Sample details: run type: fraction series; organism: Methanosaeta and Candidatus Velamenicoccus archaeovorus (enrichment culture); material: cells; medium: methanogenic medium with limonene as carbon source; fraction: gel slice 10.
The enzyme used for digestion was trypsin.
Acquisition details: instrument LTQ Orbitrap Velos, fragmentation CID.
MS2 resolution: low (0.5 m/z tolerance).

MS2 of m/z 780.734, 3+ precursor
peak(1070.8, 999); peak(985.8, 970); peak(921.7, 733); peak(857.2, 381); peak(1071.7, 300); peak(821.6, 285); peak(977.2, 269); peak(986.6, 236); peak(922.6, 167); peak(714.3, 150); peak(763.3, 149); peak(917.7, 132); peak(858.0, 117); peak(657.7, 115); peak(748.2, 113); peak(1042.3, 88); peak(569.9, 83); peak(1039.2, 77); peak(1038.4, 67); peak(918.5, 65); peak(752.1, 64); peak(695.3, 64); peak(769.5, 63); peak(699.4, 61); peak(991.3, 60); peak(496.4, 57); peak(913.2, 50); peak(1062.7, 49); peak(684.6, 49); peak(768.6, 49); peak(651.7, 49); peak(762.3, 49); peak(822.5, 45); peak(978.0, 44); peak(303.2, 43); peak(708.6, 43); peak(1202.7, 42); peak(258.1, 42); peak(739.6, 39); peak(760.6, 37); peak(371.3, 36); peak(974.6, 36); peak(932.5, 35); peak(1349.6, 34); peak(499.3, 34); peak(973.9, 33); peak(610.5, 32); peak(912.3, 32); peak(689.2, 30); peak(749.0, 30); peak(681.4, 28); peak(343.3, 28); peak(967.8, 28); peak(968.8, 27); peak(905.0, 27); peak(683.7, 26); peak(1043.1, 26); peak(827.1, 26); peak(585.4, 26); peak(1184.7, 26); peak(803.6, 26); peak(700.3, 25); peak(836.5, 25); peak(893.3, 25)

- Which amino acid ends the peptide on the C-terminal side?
  Arginine (R).

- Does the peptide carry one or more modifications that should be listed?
  None to report.

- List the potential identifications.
  SLGLQEAFQEVFPIESFDKR
Confidence in the match: 0.99
Close rivals: none found

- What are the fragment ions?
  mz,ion
1070.8,y18²⁺
985.8,y16²⁺
921.7,y15²⁺
857.2,y14²⁺
821.6,y13²⁺
714.3,y18³⁺
763.3,y6-H2O
657.7,y16³⁺
748.2,y12²⁺
1042.3,y17²⁺
569.9,y9²⁺
699.4,b7
303.2,y2
1202.7,b11
258.1,b3
371.3,b4
1349.6,b12
499.3,b5
681.4,b7-H2O
700.3,b7 13C